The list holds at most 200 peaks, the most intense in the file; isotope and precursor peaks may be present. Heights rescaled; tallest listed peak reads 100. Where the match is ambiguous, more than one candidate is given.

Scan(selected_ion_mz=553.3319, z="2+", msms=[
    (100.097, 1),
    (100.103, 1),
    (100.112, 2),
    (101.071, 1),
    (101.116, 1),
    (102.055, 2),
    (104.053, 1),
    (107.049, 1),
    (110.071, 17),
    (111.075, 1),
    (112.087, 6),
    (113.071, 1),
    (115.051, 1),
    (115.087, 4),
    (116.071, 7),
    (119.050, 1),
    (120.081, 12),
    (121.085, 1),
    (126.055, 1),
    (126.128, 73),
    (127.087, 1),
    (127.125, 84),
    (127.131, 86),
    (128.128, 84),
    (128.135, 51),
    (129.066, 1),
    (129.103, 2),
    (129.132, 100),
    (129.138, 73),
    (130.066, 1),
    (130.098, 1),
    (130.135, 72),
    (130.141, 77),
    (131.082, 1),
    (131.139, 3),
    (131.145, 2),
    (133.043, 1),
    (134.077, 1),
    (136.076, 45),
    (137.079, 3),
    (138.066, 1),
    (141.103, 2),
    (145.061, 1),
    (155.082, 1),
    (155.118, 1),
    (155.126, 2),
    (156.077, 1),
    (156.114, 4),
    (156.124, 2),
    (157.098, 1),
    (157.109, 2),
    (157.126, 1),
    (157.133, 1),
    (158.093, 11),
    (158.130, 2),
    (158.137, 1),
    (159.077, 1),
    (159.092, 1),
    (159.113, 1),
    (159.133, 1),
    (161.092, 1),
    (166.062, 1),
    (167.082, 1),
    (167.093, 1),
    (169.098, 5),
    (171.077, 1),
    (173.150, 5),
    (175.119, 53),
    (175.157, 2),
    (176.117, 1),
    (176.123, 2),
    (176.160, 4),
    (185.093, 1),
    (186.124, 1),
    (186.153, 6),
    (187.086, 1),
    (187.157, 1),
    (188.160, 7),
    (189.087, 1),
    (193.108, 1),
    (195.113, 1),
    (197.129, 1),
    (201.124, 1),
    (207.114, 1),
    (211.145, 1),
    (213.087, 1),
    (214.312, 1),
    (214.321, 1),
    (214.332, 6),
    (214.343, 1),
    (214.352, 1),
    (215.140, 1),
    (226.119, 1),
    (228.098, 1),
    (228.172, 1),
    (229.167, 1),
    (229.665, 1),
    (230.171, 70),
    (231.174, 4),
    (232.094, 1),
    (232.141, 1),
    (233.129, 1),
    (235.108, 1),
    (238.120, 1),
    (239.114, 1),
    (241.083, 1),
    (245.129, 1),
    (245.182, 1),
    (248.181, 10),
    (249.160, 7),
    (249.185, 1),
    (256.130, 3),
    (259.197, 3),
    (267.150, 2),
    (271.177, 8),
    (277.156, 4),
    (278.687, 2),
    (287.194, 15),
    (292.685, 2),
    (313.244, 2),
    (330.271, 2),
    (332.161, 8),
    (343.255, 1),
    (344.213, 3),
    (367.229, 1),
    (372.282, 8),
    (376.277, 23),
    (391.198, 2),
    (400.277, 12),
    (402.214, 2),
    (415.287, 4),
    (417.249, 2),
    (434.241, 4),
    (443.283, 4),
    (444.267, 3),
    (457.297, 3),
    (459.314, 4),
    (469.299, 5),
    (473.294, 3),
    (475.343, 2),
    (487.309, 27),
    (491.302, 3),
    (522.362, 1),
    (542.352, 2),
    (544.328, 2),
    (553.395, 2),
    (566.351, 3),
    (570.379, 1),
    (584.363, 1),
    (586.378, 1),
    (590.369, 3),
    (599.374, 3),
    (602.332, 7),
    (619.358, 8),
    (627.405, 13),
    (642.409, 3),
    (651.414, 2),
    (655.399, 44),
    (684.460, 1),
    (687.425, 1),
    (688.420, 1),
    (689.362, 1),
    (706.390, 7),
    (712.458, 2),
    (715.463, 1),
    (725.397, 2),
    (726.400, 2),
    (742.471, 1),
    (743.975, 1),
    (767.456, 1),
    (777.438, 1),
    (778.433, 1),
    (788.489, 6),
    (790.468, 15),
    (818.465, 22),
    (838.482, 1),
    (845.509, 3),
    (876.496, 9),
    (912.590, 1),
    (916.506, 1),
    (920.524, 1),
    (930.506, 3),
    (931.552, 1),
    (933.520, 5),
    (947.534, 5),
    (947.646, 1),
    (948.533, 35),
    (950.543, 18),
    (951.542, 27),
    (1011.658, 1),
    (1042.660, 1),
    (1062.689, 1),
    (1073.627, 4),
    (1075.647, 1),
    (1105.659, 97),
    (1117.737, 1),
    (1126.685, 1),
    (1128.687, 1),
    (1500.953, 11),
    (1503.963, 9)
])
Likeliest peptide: [+229.1629]-GLSPAYLR
Conf.: 99%
Modifications: a TMT 6/10/11-plex tag on the N-terminus; Explained intensity: 75%; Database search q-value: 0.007; Source protein: Heparanase (HPSE, Q9Y251); Residues: 86-93; Protein's organism: Homo sapiens; Neutral mass: 1104.649 Da; Order taken from the database: none
Labelled peaks:
175.12,y1+ +R
619.36,y5+
706.39,y6+ +S
287.19,b1+ +[+229.1629]-G
400.28,b2+ +L
487.31,b3+ +S
584.36,b4+ +P
655.40,b5+ +A
818.47,b6+ +Y
931.55,b7+ +L
157.11,y1-H2O+
158.09,y1-NH3+
271.18,y2-NH3+
434.24,y3-NH3+
602.33,y5-NH3+
689.36,y6-NH3+
469.30,b3-H2O+
566.35,b4-H2O+
259.20,a1+
372.28,a2+
459.31,a3+
627.41,a5+
790.47,a6+
544.33,p-H2O++
1105.66,p+
238.12,int(SPA-H2O)
256.13,int(SPA)
332.16,int(PAY)
112.09,Imm-R-NH3
136.08,Imm-Y
230.17,whole tag
126.13,reporter
127.13,reporter
127.13,reporter
128.13,reporter
128.14,reporter
129.13,reporter
129.14,reporter
130.14,reporter
130.14,reporter
131.14,reporter
131.15,reporter
137.08,Imm-Y isotope
176.12,y1+ isotope
231.17,whole tag isotope

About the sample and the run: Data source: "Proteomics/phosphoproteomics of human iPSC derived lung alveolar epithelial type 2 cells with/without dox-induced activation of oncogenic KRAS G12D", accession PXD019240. The specimen is from Homo sapiens. Sample conditions: strain: iPSC line with NKX2-1 GFP and SFTPC tdTomato reporters; material: iPSC-derived alveolar epithelial type 2 cells; genotype: doxycycline-inducible KRAS G12D in AAVS1; extract: whole proteome; tmt mix: doxycycline vs vehicle. Proteins were proteolysed with trypsin. Which instrument? Q Exactive HF-X. Charge deconvolution was applied to those fragments whose charge was readable.